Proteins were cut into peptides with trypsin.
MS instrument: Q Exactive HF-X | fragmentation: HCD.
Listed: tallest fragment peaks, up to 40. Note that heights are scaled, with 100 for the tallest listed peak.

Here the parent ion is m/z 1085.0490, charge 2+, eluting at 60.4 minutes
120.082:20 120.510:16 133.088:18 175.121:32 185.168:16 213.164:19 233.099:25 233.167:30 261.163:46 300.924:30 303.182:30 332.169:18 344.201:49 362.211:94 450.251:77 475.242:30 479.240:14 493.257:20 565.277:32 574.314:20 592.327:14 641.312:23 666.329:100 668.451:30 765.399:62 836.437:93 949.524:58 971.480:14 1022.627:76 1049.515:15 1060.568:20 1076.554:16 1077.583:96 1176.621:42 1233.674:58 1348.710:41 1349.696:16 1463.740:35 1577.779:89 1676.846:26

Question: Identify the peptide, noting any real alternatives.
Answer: LFTMVNDN[+0.9840]GVQLAVTDFGAR (0.99)

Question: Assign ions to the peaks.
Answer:
120.082: imm F
175.121: y(1)
233.099: internal TM
233.167: a(2)
261.163: b(2)
303.182: y(3)
332.169: internal TMV
344.201: b(3)-H2O
362.211: b(3)
450.251: y(4)
475.242: b(4)-H2O
479.240: internal FTMV
493.257: b(4)
565.277: y(5)
574.314: b(5)-H2O
592.327: b(5)
666.329: y(6)
765.399: y(7)
836.437: y(8)
949.524: y(9)
1060.568: y(10)-NH3
1077.583: y(10)
1233.674: y(12)
1348.710: y(13)
1463.740: y(14)
1577.779: y(15)
1676.846: y(16)

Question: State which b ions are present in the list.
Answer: b2, b3, b4 and b5.

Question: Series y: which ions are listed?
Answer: y1, y3, y4, y5, y6, y7, y8, y9, y10, y12, y13, y14, y15 and y16.